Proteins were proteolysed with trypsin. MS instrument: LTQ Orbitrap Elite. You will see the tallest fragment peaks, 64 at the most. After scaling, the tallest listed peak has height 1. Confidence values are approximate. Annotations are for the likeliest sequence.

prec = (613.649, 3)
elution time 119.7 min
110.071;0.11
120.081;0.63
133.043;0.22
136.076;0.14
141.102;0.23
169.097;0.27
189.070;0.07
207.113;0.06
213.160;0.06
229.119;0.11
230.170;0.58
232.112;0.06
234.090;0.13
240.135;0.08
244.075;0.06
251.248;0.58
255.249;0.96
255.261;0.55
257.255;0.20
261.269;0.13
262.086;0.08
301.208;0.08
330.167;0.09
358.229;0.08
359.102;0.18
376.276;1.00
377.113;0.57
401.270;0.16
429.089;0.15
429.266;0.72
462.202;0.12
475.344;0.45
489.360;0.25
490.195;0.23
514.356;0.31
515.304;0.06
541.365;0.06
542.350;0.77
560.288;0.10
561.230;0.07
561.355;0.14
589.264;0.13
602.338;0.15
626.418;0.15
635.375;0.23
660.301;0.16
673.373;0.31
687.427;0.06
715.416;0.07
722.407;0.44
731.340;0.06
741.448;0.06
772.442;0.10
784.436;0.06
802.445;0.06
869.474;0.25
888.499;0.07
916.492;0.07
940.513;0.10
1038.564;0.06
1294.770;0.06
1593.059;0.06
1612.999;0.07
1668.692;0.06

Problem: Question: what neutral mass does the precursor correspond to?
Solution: Evaluating 3 × (m/z − 1.00728) gives 1837.925 Da.

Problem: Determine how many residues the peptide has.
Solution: 15 residues.

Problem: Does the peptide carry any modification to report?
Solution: Yes, report carbamidomethylation on C1, carbamidomethylation on C13 and a TMT 6/10/11-plex tag on K15.

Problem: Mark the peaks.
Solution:
y1: 376.276
y2: 475.344
y3: 635.375
y4: 722.407
y5: 869.474
y6: 940.513
b2: 262.086
b3: 377.113
b4: 490.195
b5: 589.264
b6: 660.301
b7: 731.340
b2-H2O: 244.075
b3-H2O: 359.102
a1: 133.043
a2: 234.090
a4: 462.202
int AAP: 240.135
int TDL: 330.167
Imm-F: 120.081
whole tag: 230.170

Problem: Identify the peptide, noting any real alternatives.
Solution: {"C(+57.02)TDLVAAAPAFSC(+57.02)VK(+229.16)": 0.99}